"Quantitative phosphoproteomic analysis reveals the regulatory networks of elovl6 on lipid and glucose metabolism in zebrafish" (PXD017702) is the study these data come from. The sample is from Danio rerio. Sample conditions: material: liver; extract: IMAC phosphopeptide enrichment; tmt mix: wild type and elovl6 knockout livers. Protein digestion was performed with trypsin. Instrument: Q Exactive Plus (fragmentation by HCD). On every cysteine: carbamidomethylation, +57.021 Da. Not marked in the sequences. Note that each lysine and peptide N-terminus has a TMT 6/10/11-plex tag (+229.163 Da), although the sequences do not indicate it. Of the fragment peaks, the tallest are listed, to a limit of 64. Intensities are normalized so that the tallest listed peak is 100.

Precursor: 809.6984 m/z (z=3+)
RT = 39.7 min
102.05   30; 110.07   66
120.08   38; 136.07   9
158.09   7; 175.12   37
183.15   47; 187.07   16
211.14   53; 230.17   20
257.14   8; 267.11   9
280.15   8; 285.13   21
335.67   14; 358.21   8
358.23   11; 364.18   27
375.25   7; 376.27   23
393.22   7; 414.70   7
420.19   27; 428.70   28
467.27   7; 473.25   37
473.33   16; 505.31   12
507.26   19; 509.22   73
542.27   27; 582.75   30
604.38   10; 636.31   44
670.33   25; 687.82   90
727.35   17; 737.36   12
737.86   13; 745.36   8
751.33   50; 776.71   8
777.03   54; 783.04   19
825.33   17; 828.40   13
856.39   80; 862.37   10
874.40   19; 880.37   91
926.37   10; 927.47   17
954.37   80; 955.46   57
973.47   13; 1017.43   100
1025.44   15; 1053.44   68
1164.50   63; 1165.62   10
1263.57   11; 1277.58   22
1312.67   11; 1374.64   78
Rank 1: QDS[Phospho]QGEVPLFHEDENAFR
Confidence: 99%
PTMs: phosphorylation on S3
Molecular formula: C99[13C]4H153N27[15N]O38P
Theoretical neutral mass: 2426.0743 Da
Mass error: -0.4 ppm
Explained intensity: 84%
From protein: Golgi apparatus membrane protein TVP23 homolog (zgc:112148, Q561U5)
Precursor neutral mass: 2426.073 Da
Residues the ladder does not order: S3-G5, A16-F17
Annotated peaks:
- 102.05: Imm-E
- 110.07: Imm-H
- 120.08: Imm-F
- 158.09: y1-NH3
- 175.12: y1
- 183.15: int. PL-CO
- 187.07: int. GE
- 211.14: int. PL
- 230.17: whole tag
- 257.14: int. FH-CO
- 267.11: int. HE
- 285.13: int. FH
- 358.23: b1
- 393.22: y3
- 473.25: b2
- 507.26: y4
- 509.22: y8 2+
- 542.27: b3-H3PO4
- 582.75: y9 2+
- 636.31: y5
- 670.33: b4-H3PO4
- 687.82: y11 2+
- 727.35: b5-H3PO4
- 737.36: y12 2+
- 737.86: y12 2+ iso1
- 751.33: y6
- 777.03: p-H3PO4 3+
- 825.33: b5
- 856.39: b6-H3PO4
- 862.37: y7-H2O
- 880.37: y7
- 926.37: a6
- 954.37: b6
- 955.46: b7-H3PO4
- 1017.43: y8
- 1025.44: a7
- 1053.44: b7
- 1164.50: y9
- 1263.57: b9
- 1277.58: y10
- 1312.67: b10-H3PO4
- 1374.64: y11